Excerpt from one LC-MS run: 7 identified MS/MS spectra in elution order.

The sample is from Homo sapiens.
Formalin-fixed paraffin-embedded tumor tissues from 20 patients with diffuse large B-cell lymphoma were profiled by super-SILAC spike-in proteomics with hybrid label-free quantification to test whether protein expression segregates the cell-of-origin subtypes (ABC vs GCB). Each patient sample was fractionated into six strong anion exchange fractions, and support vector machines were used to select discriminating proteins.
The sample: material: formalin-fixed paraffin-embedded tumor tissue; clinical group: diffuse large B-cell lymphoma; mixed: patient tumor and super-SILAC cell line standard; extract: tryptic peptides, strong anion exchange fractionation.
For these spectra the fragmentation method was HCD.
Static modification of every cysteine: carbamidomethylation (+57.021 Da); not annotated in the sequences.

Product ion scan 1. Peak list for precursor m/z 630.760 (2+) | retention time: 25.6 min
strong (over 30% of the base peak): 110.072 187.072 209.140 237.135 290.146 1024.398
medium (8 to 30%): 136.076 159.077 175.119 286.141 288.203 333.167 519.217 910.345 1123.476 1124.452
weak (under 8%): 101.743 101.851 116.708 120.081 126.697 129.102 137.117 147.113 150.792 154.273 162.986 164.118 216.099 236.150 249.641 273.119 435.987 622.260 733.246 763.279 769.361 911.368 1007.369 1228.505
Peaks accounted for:
H immonium	110.072
F immonium	120.081
y1	175.119
a2	209.140
b2	237.135
y2-NH3	273.119
y2	290.146
b3-H2O	333.167
y4	519.217
parent-NH3(2+)	622.260
y6	763.279
y7	910.345
y8-NH3	1007.369
y8	1024.398
y9	1123.476
Putative peptide: HVNFEDNDN(deam)R
Conf.: 0.90
Intensity explained: 71%; Bonds covered: 7 of 9; Source protein: Carbonic anhydrase 1 (CA1, P00915)

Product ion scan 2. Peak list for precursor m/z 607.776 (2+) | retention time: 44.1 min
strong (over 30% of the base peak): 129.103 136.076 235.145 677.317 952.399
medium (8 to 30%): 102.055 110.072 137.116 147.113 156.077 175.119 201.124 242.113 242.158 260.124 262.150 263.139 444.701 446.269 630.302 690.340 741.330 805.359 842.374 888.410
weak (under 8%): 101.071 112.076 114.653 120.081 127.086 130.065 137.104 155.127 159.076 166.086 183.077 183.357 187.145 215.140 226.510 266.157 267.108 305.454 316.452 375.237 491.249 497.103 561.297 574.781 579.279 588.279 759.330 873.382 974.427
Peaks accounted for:
E immonium	102.055
Y immonium	136.076
y1	175.119
int. LS	201.124
a2	235.145
y2	262.150
b2	263.139
y3	375.237
y4	446.269
y5	561.297
y6	690.340
y7	805.359
y8	952.399
Putative peptide: YVM(ox)DEDALSR
Conf.: 0.99
Intensity explained: 48%; Bonds covered: 8 of 9

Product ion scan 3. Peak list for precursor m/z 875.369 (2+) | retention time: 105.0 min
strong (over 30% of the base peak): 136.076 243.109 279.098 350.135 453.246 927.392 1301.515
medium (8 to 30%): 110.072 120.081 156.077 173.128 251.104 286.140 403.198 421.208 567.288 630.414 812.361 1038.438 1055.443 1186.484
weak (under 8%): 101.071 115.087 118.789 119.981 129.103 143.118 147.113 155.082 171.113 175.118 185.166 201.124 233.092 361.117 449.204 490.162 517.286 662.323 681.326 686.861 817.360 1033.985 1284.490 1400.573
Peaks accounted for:
Q immonium	101.071
H immonium	110.072
Y immonium	136.076
int. AV-CO	143.118
y1	156.077
int. AV	171.113
int. LS-CO	173.128
int. LS	201.124
y2	243.109
a2	251.104
b2	279.098
int. DAV	286.140
b3	350.135
int. DMN	361.117
a4	421.208
b4	449.204
y4	453.246
int. DMQD	490.162
y5	567.288
y6	681.326
y7	812.361
y8	927.392
y9-NH3	1038.438
y9	1055.443
y10	1186.484
y11-NH3	1284.490
y11	1301.515
y12	1400.573
Putative peptide: YDAVDMQDMNNPLSH
Conf.: 0.99
Intensity explained: 85%; Bonds covered: 12 of 14; Source protein: 1-phosphatidylinositol 4,5-bisphosphate phosphodiesterase gamma-2 (PLCG2, P16885)

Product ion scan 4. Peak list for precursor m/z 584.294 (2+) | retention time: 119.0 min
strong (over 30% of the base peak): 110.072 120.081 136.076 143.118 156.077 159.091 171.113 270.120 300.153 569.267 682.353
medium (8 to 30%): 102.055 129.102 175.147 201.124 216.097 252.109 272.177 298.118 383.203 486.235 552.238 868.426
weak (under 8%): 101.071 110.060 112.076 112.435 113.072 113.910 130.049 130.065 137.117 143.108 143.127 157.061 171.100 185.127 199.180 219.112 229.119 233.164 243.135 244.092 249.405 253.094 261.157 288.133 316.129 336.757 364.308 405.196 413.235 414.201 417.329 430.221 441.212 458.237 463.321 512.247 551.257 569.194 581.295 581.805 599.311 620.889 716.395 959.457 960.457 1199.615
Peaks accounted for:
E immonium	102.055
H immonium	110.072
a2	143.118
y1	156.077
W immonium	159.091
b2	171.113
int. LE	243.135
y2-H2O	252.109
y2-NH3	253.094
y2	270.120
int. EW-CO	288.133
int. EW-H2O	298.118
b3	300.153
int. EW	316.129
y3	383.203
int. GEIN	414.201
a4	458.237
b4	486.235
y4	512.247
y5-H2O	551.257
y5-NH3	552.238
y5	569.267
b5	599.311
y6	682.353
y7	868.426
Putative peptide: GLEWIGEINH
Conf.: 0.99
Intensity explained: 70%; Bonds covered: 8 of 9; Source protein: Immunoglobulin heavy variable 4-34 (IGHV4-34, P06331)

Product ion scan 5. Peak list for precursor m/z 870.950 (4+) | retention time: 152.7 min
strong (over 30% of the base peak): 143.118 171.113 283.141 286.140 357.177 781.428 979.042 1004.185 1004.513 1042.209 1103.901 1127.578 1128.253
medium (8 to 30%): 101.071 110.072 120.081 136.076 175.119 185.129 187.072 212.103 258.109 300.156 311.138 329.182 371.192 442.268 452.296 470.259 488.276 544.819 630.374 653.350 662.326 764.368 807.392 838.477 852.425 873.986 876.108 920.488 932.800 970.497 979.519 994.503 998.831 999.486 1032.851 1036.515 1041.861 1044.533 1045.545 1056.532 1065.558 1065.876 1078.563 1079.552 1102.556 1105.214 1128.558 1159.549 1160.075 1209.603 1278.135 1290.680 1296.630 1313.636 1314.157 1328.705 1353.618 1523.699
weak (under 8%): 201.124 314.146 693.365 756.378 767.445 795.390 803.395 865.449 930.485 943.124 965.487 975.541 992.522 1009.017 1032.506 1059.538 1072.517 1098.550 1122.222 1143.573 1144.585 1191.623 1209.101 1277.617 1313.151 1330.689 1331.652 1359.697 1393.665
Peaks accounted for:
H immonium	110.072
a2	143.118
b2	171.113
int. AL	185.129
int. AD	187.072
int. LS	201.124
int. ADA	258.109
b3	286.140
int. DAL	300.156
a4	329.182
b4	357.177
int. ADAL	371.192
a5	442.268
b5	470.259
y8(2+)	488.276
y9(2+)	544.819
y18(3+)	653.350
b8	756.378
y6	767.445
y14(2+)	781.428
y7	838.477
y23(3+)	852.425
y24(3+)	876.108
y26(3+)	932.800
y8	975.541
y18(2+)	979.519
y28(3+)	1004.513
y19-NH3(2+)	1036.515
y29(3+)	1042.209
b11-H2O	1045.545
y30(3+)	1065.876
y20(2+)	1102.556
y21(2+)	1160.075
y22(2+)	1209.603
y23(2+)	1278.135
y11	1290.680
b26-H2O(2+)	1313.151
y24(2+)	1313.636
b15	1523.699
Putative peptide: VADALTNAVAHVDDMPN(deam)ALSALSDLHAHKLRVD
Conf.: 0.95
Intensity explained: 53%; Bonds covered: 18 of 32; Source protein: Hemoglobin subunit alpha (HBA1, P69905)

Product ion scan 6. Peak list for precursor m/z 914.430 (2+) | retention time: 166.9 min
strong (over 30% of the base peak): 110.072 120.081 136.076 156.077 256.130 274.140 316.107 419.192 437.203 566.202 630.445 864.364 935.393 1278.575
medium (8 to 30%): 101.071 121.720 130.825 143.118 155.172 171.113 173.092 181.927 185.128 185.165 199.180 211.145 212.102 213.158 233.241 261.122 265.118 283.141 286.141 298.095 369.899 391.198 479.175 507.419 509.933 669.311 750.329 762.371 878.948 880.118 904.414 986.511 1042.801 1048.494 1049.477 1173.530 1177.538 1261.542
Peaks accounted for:
H immonium	110.072
Y immonium	136.076
y1	156.077
b2	173.092
int. LA	185.128
b3-H2O	256.130
int. TY	265.118
b3	274.140
y2-H2O	298.095
y2	316.107
b4-H2O	419.192
b4	437.203
y3	479.175
y4	566.202
y6	750.329
b7-H2O	762.371
y7	864.364
y8	935.393
y9	1048.494
y10	1177.538
y11-NH3	1261.542
y11	1278.575
Putative peptide: TATYITELANALSYCH
Conf.: 0.99
Intensity explained: 64%; Bonds covered: 13 of 15; Source protein: Aurora kinase A (AURKA, O14965)

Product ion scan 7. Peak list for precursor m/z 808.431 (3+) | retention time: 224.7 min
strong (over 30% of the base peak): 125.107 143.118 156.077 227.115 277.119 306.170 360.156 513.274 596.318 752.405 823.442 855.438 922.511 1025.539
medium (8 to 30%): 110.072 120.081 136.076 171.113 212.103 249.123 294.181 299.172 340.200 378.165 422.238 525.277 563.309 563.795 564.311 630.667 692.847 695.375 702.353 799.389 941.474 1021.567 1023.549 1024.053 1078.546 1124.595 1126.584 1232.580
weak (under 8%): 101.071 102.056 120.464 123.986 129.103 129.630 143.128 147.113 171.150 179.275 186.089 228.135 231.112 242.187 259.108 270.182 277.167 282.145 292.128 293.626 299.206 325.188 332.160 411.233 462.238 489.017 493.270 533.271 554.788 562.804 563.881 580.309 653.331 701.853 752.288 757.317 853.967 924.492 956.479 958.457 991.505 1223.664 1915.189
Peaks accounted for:
Q immonium	101.071
a1	102.056
H immonium	110.072
F immonium	120.081
Y immonium	136.076
K(ac) immonium	143.118
y1	156.077
int. VA	171.113
int. AN	186.089
y2	227.115
int. VQ	228.135
int. K(ac)V-CO	242.187
a2	249.123
b2-H2O	259.108
int. K(ac)V	270.182
b2	277.119
int. YQ	292.128
int. PPV	294.181
int. QK(ac)	299.172
int. PVQ	325.188
y3	340.200
b3-H2O	360.156
b3	378.165
y4	411.233
int. PPVQ	422.238
int. YQK(ac)	462.238
y5	525.277
int. AYQK(ac)	533.271
int. PPVQAA	564.311
y6	596.318
b6-H2O	653.331
b12-H2O(2+)	692.847
y7	695.375
b12(2+)	701.853
y8	752.405
b7	799.389
y9	823.442
y10	922.511
b9	941.474
y11	1021.567
y20(2+)	1023.549
y20(2+) isotope	1024.053
b11	1232.580
Putative peptide: EFTPPVQAAYQK(ac)VVAGVANALAH
Conf.: 0.99
Intensity explained: 65%; Bonds covered: 16 of 22; Source protein: Hemoglobin subunit beta (HBB, P68871)